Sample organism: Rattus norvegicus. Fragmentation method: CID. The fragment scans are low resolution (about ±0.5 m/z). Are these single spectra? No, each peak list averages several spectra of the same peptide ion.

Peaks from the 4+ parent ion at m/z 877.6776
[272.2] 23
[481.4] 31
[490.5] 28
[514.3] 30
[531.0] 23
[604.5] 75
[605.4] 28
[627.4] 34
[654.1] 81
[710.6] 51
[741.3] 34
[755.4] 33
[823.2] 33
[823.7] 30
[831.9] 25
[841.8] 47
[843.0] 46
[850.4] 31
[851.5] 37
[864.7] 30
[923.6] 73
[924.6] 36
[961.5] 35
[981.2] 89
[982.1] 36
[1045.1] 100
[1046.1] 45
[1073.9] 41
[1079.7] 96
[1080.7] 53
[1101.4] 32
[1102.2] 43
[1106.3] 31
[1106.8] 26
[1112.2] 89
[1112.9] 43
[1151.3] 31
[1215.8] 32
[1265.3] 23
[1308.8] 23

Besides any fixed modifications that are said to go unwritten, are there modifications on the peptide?
Modifications to report: none.

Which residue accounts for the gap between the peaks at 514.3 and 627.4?
A gap of 113.1 fits leucine or isoleucine (L/I), residue mass 113.1.

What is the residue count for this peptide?
Its length is 30 residues.

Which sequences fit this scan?
RDPSVGEHTVEVLKDYGFSQEEIHQLHSDR, probability 0.99

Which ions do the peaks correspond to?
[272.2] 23 [b2]
[481.4] 31 [?]
[490.5] 28 [b9(2+)]
[514.3] 30 [y4]
[531.0] 23 [b10-H2O(2+)]
[604.5] 75 [b11(2+)]
[605.4] 28 [?]
[627.4] 34 [y5]
[654.1] 81 [b12(2+)]
[710.6] 51 [b13(2+)]
[741.3] 34 [b7]
[755.4] 33 [y6]
[823.2] 33 [?]
[823.7] 30 [?]
[831.9] 25 [b15(2+)]
[841.8] 47 [?]
[843.0] 46 [?]
[850.4] 31 [?]
[851.5] 37 [?]
[864.7] 30 [?]
[923.6] 73 [y15(2+)]
[924.6] 36 [?]
[961.5] 35 [b25(3+) or b9-H2O]
[981.2] 89 [y16(2+)]
[982.1] 36 [?]
[1045.1] 100 [y17(2+)]
[1046.1] 45 [?]
[1073.9] 41 [?]
[1079.7] 96 [y28(3+)]
[1080.7] 53 [?]
[1101.4] 32 [y18(2+)]
[1102.2] 43 [?]
[1106.3] 31 [?]
[1106.8] 26 [?]
[1112.2] 89 [?]
[1112.9] 43 [?]
[1151.3] 31 [y19(2+)]
[1215.8] 32 [y20(2+)]
[1265.3] 23 [y21(2+)]
[1308.8] 23 [b23(2+)]

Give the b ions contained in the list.
b2, b7, b9, b11, b12, b13, b15 and b23.

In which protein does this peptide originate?
Alpha-methylacyl-CoA racemase (Amacr, P70473), residues 342 to 371.